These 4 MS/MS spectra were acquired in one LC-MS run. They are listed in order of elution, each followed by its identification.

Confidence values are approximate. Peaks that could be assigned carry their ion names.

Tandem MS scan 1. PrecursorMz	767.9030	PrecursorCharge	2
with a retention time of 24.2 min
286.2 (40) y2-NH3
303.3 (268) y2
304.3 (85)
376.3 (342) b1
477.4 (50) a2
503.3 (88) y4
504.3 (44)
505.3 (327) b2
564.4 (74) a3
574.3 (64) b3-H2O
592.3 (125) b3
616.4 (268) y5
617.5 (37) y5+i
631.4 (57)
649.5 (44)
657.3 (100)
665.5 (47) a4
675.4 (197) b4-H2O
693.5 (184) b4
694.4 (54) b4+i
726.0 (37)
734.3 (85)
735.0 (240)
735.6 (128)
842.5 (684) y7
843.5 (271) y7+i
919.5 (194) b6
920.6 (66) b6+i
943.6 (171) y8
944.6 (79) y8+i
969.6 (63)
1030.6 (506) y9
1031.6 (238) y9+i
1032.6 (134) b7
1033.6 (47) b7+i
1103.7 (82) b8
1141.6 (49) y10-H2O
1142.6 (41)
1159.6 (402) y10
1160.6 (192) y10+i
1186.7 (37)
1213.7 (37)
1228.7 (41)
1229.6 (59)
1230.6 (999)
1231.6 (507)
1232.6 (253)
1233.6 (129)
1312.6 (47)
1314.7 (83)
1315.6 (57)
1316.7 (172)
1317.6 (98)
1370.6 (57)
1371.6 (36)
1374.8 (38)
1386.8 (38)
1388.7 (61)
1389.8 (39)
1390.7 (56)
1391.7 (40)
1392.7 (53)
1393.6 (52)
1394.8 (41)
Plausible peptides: {"(itraq8)-AESTPEIAEQR": "very high"}
Share of listed intensity explained: 57%
Protein match: COP9 signalosome complex subunit 1 (Gps1, P97834)
Protein positions: 205-215
Measured neutral mass: 1533.791 Da

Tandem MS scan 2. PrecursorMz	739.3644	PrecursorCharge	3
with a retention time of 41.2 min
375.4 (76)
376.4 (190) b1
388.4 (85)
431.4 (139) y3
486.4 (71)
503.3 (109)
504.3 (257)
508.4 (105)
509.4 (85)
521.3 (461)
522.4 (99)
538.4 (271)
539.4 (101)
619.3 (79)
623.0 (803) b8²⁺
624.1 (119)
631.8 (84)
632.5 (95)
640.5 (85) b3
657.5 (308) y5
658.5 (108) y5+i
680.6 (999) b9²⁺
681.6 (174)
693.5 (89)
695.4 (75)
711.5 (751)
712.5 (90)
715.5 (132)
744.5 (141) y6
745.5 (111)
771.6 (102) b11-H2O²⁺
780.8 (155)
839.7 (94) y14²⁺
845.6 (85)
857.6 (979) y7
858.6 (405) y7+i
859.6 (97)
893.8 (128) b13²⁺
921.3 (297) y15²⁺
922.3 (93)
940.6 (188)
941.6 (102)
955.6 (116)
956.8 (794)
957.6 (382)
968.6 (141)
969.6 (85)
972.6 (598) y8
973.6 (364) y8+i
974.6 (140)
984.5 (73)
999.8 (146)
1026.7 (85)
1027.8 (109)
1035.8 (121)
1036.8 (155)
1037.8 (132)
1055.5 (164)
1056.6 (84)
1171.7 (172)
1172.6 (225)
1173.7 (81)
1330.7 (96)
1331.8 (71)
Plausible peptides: {"(itraq8)-AYTGREFDDLSPEQQR": "very high"}
Share of listed intensity explained: 43%
Protein match: Sarcoplasmic/endoplasmic reticulum calcium ATPase 3 (Atp2a3, P18596)
Protein positions: 652-667
Measured neutral mass: 2215.071 Da

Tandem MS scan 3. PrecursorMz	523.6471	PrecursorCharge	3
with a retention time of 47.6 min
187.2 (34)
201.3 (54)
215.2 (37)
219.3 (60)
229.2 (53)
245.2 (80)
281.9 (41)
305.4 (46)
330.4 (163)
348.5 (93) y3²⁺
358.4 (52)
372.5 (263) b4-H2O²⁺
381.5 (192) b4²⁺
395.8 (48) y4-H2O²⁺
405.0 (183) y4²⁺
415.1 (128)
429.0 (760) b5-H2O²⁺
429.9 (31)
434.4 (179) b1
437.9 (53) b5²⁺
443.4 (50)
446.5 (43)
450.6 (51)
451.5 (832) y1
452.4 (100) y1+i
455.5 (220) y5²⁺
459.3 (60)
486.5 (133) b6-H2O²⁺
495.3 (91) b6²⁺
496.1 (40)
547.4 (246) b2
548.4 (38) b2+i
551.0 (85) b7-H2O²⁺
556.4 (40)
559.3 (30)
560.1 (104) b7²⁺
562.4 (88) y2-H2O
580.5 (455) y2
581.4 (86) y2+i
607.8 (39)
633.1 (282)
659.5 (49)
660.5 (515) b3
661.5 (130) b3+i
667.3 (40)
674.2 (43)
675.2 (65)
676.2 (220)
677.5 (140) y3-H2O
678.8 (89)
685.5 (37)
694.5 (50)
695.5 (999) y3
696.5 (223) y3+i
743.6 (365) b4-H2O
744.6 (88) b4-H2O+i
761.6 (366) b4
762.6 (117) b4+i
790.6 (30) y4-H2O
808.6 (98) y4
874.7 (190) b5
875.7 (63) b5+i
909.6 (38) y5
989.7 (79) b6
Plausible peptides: {"(itraq8)-ELLTLDEK(itraq8)": "very high"}
Share of listed intensity explained: 79%
Measured neutral mass: 1567.919 Da

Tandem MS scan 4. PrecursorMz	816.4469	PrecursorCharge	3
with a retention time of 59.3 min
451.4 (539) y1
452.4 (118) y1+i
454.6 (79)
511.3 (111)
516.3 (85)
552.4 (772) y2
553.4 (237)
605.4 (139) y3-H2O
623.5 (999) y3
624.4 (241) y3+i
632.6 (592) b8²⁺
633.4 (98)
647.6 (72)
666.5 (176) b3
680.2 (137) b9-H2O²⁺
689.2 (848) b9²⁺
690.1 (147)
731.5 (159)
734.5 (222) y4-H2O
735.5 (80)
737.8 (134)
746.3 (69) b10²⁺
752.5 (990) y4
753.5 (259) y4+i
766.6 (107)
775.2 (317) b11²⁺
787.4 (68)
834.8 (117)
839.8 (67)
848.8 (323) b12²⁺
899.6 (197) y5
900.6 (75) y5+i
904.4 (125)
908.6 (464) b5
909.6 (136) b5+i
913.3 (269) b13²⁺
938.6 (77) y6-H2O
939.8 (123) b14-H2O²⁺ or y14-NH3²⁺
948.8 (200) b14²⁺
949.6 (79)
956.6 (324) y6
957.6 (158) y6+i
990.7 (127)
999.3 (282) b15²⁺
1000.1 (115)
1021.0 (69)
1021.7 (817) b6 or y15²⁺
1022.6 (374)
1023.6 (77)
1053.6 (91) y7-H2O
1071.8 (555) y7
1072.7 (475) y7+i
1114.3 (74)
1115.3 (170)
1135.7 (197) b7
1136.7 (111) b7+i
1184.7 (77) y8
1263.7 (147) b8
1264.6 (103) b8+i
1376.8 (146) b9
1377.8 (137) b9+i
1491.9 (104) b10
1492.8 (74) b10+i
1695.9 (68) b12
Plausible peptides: {"(itraq8)-TM(ox)LELLNQLDGFEATK(itraq8)": "very high"}
Share of listed intensity explained: 81%
Protein match: 26S proteasome regulatory subunit 8 (Psmc5, P62198)
Protein positions: 272-287
Measured neutral mass: 2446.319 Da

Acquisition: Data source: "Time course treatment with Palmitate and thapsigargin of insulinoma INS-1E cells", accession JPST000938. Sample species: Rattus rattus. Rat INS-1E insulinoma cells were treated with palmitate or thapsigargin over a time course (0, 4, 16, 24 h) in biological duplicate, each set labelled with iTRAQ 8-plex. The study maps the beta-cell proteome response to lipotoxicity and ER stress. Sample conditions: material: INS-1E insulinoma cells; strain: INS-1E. Enzymatic digestion was performed using trypsin. Acquisition details: instrument LTQ Orbitrap Velos, fragmentation CID. Fragments were measured at unit resolution, so match them within 0.5 m/z.